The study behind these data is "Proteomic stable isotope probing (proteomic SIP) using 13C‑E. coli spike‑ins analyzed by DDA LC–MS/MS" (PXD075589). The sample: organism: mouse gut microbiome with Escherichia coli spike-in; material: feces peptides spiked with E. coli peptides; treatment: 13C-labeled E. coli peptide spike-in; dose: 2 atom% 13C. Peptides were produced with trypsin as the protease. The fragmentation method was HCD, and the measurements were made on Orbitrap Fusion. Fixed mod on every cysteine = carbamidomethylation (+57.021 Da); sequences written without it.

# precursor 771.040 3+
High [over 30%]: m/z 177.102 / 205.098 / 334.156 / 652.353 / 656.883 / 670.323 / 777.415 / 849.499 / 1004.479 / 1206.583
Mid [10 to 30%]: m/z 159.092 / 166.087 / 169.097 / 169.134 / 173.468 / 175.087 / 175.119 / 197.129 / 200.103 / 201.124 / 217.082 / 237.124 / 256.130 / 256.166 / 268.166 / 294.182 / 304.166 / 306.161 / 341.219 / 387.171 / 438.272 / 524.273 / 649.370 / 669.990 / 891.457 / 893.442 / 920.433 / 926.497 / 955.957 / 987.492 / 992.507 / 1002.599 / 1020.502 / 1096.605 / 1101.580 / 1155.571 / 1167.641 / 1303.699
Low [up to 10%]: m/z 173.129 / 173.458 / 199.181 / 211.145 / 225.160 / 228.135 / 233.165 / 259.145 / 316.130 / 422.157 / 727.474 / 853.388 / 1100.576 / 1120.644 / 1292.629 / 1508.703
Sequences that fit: {"GFVPASMITDHYVEDLNQFK": 0.99}
Chemical formula: C105H155N25O32S; Theoretical neutral mass: 2310.0991 Da
Fragment assignments: y2 294.182, y5 649.370, y7 893.442, y8 992.507, y9 1155.571, y10 1292.629, y12 1508.703, y15^2 920.433, y16^2 955.957, y17^2 1004.479, y17^3 669.990, b2 205.098, b3 304.166, a2 177.102, int(PAS) 256.130, int(VPA) 268.166, int(PASM) 387.171, y17^3 13C 670.323